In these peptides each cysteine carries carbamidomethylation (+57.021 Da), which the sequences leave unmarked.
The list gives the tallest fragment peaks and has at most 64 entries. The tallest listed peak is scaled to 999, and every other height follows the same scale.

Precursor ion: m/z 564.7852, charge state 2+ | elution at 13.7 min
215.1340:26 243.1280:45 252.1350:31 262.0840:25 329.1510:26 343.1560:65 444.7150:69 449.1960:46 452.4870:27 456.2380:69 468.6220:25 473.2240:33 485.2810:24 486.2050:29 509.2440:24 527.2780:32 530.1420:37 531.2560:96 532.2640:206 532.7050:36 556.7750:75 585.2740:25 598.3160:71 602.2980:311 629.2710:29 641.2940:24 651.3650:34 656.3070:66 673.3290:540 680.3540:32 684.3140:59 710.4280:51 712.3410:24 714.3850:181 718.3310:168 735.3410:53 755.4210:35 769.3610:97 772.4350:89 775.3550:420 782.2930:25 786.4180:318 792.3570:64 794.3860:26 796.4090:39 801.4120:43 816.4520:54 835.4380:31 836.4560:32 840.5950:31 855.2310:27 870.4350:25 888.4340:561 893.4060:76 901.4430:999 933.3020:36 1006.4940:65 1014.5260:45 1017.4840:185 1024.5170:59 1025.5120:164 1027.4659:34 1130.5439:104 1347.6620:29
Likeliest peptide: NLDLAANQNR
Certainty: 99%
Also possible: none close
Theoretical neutral mass: 1127.5683 Da; Precursor mass error: -11.1 ppm; Matched intensity: 41%; Bonds covered: 6 of 9; Protein match: Protein transport protein SEC9 (PDIGIT_LOCUS5192, A0A9W4UD79); Measured neutral mass: 1127.556 Da; Residues the ladder does not order: N7-R10
Fragment annotation: 901.4430 (y8) | 673.3290 (y6) | 786.4180 (y7) | 602.2980 (y5) | 531.2560 (y4) | 598.3160 (b6) | 456.2380 (b4) | 656.3070 (y6-NH3) | 343.1560 (b3) | 1014.5260 (y9) | 527.2780 (b5) | 585.2740 (y5-NH3)
Likely co-fragmented peptide: LELGGEPSGGSK (2+), giving 718.3310 (y8) | 775.3550 (y9) | 888.4340 (y10) | 1017.4840 (y11)

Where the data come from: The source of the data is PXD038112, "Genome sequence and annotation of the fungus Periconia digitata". Taxon: Periconia digitata. Proteomic data were generated to support genome annotation of the fungus Periconia digitata, grown in several liquid media. Mycelium proteins were extracted sequentially with different buffers and analysed by LC-MS/MS. Conditions of this sample: strain: Y3 (CNCM I-4278); material: mycelium. The sample was digested using trypsin. Instrument: timsTOF Pro.